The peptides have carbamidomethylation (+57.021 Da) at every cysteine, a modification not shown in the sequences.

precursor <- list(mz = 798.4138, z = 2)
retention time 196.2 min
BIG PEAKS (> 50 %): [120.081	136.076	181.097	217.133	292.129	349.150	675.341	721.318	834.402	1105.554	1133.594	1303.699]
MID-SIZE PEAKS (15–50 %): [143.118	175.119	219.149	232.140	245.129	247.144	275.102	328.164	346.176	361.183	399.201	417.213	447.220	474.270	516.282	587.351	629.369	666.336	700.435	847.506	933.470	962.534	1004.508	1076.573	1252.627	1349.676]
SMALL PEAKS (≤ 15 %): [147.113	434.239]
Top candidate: VFPFTAVIGQEEMK
Reliability: almost certain, 99%
Not ruled out: n/a
Bonds covered: 8 of 13 | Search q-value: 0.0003 | Precursor neutral mass: 1594.813 Da | Order not fixed by the main ion series: V1-F2, G9-M13
What each peak is:
120.08  immonium F
147.11  y1
219.15  a2
247.14  b2
328.16  internal PFT-H2O
346.18  internal PFT
417.21  internal PFTA
516.28  internal PFTAV
629.37  internal PFTAVI
666.34  y12-H2O^2+
675.34  y12^2+
721.32  y6
834.40  y7
933.47  y8
1004.51  y9
1105.55  y10
1252.63  y11
1349.68  y12
Another precursor seems to contribute: YQGLGNDFLILEGR, charge 2, m/z 797.91; its peaks: y1 175.12, y2 232.14, b2 292.13, b3 349.15, y3 361.18, y4 474.27, y5 587.35, y6 700.44, y7 847.51, y8 962.53, y9 1076.57, y10 1133.59, y12 1303.70

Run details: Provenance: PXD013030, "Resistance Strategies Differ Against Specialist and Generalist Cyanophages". Sample details: organism: Synechococcus; treatment: cyanophage infection. Digestion was done with trypsin. Instrument: Q Exactive; fragmentation: HCD.